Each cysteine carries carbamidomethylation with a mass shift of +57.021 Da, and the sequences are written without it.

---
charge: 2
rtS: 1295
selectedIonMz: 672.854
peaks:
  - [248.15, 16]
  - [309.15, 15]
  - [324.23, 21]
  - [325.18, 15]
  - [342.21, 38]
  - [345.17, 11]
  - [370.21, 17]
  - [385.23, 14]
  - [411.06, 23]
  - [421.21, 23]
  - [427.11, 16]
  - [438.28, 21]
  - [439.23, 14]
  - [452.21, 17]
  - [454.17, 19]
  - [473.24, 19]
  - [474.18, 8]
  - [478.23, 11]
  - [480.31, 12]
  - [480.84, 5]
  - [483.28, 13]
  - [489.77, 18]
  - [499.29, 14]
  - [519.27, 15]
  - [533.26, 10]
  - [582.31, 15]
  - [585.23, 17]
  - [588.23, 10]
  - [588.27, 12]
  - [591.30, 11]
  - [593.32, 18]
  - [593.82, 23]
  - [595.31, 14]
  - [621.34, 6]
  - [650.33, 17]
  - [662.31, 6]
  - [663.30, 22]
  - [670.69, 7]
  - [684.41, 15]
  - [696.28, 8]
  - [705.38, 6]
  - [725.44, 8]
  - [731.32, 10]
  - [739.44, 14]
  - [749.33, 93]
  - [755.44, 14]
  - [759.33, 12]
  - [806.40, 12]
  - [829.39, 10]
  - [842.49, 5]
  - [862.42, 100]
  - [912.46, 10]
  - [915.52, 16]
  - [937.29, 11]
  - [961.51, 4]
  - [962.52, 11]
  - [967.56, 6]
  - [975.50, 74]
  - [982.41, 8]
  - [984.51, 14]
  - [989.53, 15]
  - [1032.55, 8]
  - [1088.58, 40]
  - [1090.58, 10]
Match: AANILLSEN(deam)GDVK
Match confidence: 90%
Mods: deamidation on N9
Molecular formula: C57H97N15O22
Matched intensity: 36%
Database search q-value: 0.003
Measured neutral mass: 1343.693 Da
Interpreted peaks: y5+ 533.26, y6+ 662.31, y7+ 749.33, y8+ 862.42, y9+ 975.50, y10+ 1088.58, b4+ 370.21, b10+ 984.51, y7-H2O+ 731.32, a4+ 342.21

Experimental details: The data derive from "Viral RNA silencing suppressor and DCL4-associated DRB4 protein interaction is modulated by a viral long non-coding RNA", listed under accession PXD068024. The sample is from Nicotiana benthamiana. Experimental condition: material: leaf; treatment: TurboID-EYFP-p14 (bait); extract: streptavidin enrichment of biotinylated proteins; dose: 200 µM biotin; time: 40 h post-infiltration plus 6 h biotin; method: timsTOF Pro 2, DDA. Proteins were digested with trypsin.